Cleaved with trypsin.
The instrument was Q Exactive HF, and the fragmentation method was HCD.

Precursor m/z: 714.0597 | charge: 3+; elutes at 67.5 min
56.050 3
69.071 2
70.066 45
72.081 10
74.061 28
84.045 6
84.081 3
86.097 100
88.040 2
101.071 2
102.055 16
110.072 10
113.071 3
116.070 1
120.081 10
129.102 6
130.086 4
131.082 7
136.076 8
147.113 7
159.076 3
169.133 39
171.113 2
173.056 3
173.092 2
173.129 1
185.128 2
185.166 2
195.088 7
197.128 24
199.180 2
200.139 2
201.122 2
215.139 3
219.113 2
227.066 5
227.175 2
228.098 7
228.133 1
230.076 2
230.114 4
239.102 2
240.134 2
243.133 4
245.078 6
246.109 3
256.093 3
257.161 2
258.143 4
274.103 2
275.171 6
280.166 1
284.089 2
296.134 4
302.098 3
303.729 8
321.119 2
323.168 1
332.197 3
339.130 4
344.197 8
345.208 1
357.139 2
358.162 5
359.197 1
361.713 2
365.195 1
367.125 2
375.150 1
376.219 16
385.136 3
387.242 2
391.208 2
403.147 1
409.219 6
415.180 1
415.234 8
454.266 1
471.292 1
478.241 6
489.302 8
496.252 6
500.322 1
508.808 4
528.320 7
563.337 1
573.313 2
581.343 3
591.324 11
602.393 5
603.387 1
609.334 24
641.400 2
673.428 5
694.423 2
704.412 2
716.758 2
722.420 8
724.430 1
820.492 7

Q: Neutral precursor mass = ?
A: From (m/z − 1.00728) × 3 we get 2139.157 Da.

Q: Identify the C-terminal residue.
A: The residue is lysine (K).

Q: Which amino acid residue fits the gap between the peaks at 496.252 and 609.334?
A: The gap is 113.082, which matches leucine or isoleucine (L/I), residue mass 113.084.

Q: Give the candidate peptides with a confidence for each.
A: {"HGTISLIEDGTPVFALLTQK": "almost certain"}

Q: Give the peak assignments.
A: 86.097 -> L/I immonium | 70.066 -> P immonium | 169.133 -> internal PV-CO | 74.061 -> y1++ | 197.128 -> internal PV | 609.334 -> b6 | 376.219 -> y3 | 102.055 -> E immonium | 591.324 -> b6-H2O | 120.081 -> F immonium | 72.081 -> V immonium | 110.072 -> H immonium | 489.302 -> y4 | 722.420 -> b7 | 415.234 -> internal PVFA | 344.197 -> internal PVF | 147.113 -> y1 | 195.088 -> b2 | 528.320 -> internal PVFAL | 820.492 -> y7 | 131.082 -> internal GT-CO | 84.045 -> E-H2O immonium | 129.102 -> y1-H2O | 496.252 -> b5 | 409.219 -> b4 | 275.171 -> y2 | 478.241 -> b5-H2O | 245.078 -> internal ED | 673.428 -> y6 | 227.066 -> internal ED-H2O | 602.393 -> y5 | 358.162 -> internal IED | 230.114 -> internal TQ | 296.134 -> b3 | 243.133 -> internal IE | 258.143 -> y2-NH3 | 508.808 -> y9++ | 130.086 -> y1-NH3 | 84.081 -> K-NH3 immonium | 159.076 -> internal GT | 256.093 -> internal DGT-H2O | 332.197 -> internal FAL | 215.139 -> internal TI | 581.343 -> a6 | 173.056 -> internal DG | 302.098 -> internal EDG | 257.161 -> y2-H2O | 641.400 -> internal PVFALL | 284.089 -> internal EDG-H2O | 219.113 -> internal FA | 274.103 -> internal DGT | 101.071 -> Q immonium | 185.128 -> internal AL | 391.208 -> b4-H2O | 88.040 -> D immonium | 201.122 -> internal IS | 199.180 -> internal LI-CO | 361.713 -> b7++ | 227.175 -> internal LI | 704.412 -> b7-H2O | 694.423 -> a7 | 415.180 -> internal IEDG | 173.129 -> internal IS-CO | 471.292 -> y4-H2O | 403.147 -> internal EDGT | 359.197 -> y3-NH3

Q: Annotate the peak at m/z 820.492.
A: The peak at m/z 820.492 is assigned to y7, which represents the last 7 residues (FALLTQK), charge 1+.